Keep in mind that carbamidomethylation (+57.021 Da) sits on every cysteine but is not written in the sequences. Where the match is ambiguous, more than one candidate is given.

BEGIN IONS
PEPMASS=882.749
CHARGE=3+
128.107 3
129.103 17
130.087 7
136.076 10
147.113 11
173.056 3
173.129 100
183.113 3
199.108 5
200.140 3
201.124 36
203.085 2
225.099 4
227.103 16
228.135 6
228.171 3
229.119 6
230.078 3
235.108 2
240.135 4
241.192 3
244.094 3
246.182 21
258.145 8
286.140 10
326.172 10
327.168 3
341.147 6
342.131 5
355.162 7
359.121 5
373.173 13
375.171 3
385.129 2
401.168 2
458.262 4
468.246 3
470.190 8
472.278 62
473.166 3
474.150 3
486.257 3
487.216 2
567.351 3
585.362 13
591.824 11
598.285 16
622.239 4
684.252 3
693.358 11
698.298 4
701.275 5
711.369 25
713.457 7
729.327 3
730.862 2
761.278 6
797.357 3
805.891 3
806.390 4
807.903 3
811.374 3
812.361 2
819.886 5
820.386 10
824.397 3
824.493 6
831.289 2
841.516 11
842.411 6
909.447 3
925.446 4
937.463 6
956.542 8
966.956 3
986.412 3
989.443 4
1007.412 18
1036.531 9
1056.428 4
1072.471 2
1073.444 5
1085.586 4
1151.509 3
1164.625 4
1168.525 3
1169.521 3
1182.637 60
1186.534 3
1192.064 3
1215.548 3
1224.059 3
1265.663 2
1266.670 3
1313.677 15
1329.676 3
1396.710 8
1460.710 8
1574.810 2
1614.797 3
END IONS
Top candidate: SLGDLNNDEN(+0.98)LM(+15.99)MPEDQKLPEVK (prob. 60%) or SLGDLNNDEN(+0.98)LMM(+15.99)PEDQKLPEVK (prob. 15%) or SLGDLNN(+0.98)DENLM(+15.99)MPEDQKLPEVK (prob. 10%) or SLGDLN(+0.98)NDENLM(+15.99)MPEDQKLPEVK (prob. 5%)
Measured neutral mass: 2645.225 Da
Ion assignments (best match): {"y1-H2O": 129.10, "y1-NH3": 130.09, "y1": 147.11, "int GD": 173.06, "a2": 173.13, "b2-H2O": 183.11, "int PE-CO": 199.11, "int LN-CO": 200.14, "b2": 201.12, "int PE": 227.10, "int LN": 228.14, "y2-H2O": 228.17, "int DL": 229.12, "int ND": 230.08, "b3-H2O": 240.14, "int DQ": 244.09, "y2": 246.18, "b3": 258.15, "int LGD": 286.14, "int PEV": 326.17, "int PED": 342.13, "b4-H2O": 355.16, "int NDE": 359.12, "b4": 373.17, "a5": 458.26, "b5-H2O": 468.25, "int PEDQ": 470.19, "y4": 472.28, "int NNDE": 473.17, "int NDEN(+0.98)": 474.15, "b5": 486.26, "y5-H2O": 567.35, "y5": 585.36, "y10^2+": 591.82, "int PEDQK": 598.29, "int PEDQKL": 711.37, "y6": 713.46, "y12^2+": 730.86, "y7-NH3": 824.49, "y7": 841.52, "y15^2+": 909.45, "y8": 956.54, "y16^2+": 966.96, "b10": 1073.44, "y9": 1085.59, "y10-H2O": 1164.63, "b11-H2O": 1168.53, "b11-H2O isotope": 1169.52, "y10": 1182.64, "b11": 1186.53, "y11": 1313.68, "y12-CH4SO": 1396.71, "y12": 1460.71}

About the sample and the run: Sample origin: Borreliella burgdorferi. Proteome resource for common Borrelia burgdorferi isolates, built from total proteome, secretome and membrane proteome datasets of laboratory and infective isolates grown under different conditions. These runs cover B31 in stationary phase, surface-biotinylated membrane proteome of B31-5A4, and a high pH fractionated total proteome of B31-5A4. Recorded for this sample: run type: fraction series; strain: B31-5A4; extract: total proteome, high pH reversed-phase fractionation; fraction: fraction 10.